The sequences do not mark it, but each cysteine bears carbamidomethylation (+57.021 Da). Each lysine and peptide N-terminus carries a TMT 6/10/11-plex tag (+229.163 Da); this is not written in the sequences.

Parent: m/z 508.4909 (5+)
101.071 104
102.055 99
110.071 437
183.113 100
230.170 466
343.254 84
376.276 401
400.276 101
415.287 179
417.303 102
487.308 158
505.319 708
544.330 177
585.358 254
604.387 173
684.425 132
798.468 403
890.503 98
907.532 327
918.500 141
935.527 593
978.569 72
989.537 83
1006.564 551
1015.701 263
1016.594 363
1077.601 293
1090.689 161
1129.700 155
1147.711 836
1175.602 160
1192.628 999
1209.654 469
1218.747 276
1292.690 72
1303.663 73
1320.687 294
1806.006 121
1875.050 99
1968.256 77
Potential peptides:
#1 LGQGVNHAADQAGKEVEK, probability 99%
Molecular formula: C101[13C]12H187N28[15N]3O34
Calculated mass: 2537.4170 Da
Precursor mass error: +0.4 ppm
Bond coverage: 16 of 17
From protein: Suprabasin (SBSN, Q6UWP8)
Residues: 494-511
Measured neutral mass: 2537.418 Da
Ions assigned: immonium Q = 101.07; immonium E = 102.06; immonium H = 110.07; tag ion = 230.17; b1 = 343.25; y1 = 376.28; b2 = 400.28; int(GK) = 415.29; y2-H2O = 487.31; y2 = 505.32; int(GKE) = 544.33; b4 = 585.36; y3 = 604.39; b5 = 684.43; b6 = 798.47; a7 = 907.53; b7-NH3 = 918.50; b7 = 935.53; a8 = 978.57; b8-NH3 = 989.54; b8 = 1006.56; b9 = 1077.60; y5 = 1090.69; y6-H2O = 1129.70; y6 = 1147.71; b10-NH3 = 1175.60; b10 = 1192.63; y7 = 1218.75; a11 = 1292.69; b11-NH3 = 1303.66; b11 = 1320.69; b14 = 1806.01

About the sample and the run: This one is from Homo sapiens. Experimental condition: material: esophageal biopsy; multiplexed: Barrett's esophagus, paired adjacent normal and non-Barrett's control biopsies. Digestion: trypsin. Recorded on Q Exactive HF-X. The software merged each recognised isotope cluster into one peak at charge 1.